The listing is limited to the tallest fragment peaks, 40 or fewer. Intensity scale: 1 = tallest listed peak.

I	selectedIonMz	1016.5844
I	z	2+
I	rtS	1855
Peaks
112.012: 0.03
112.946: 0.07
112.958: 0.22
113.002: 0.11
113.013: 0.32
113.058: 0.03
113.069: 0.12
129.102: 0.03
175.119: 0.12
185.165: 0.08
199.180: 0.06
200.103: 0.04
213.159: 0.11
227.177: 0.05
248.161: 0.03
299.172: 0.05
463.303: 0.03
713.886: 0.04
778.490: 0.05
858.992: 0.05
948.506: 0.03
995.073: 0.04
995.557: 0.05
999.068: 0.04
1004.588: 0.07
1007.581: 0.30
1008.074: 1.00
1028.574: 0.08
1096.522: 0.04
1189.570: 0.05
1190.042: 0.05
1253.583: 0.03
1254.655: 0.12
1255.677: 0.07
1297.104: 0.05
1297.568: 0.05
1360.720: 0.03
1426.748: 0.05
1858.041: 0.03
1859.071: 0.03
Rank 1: QAVPLLRPESPIVGTGLER
Confidence: probable, 90%
Mods: none
Molecular formula: C90H154N26O27
Theoretical neutral mass: 2031.1477 Da
Precursor mass error: +3.2 ppm
Organism: Cellulophaga lytica
Measured neutral mass: 2031.154 Da
Peak assignments: y1 (175.119) | internal-IV-CO (185.165) | internal-LL-CO (199.180) | b2 (200.103) | internal-IV (213.159) | internal-LL (227.177) | b3 (299.172) | b7 (778.490) | y16-NH3++ (858.992) | b9 (1004.588) | p-H2O++ (1007.581) | p-NH3++ (1008.074) | y10 (1028.574) | y12 (1254.655) | b18 (1858.041)

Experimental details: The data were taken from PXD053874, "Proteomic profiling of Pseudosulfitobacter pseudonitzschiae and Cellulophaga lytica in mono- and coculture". Organisms in this study: Cellulophaga lytica and Pseudosulfitobacter pseudonitzschiae. The sample: material: cells from agar colonies; medium: RMAR agar (1.2% agar). The digest was prepared with trypsin. Fragmentation was carried out by HCD, with Orbitrap Exploris 480 as the instrument.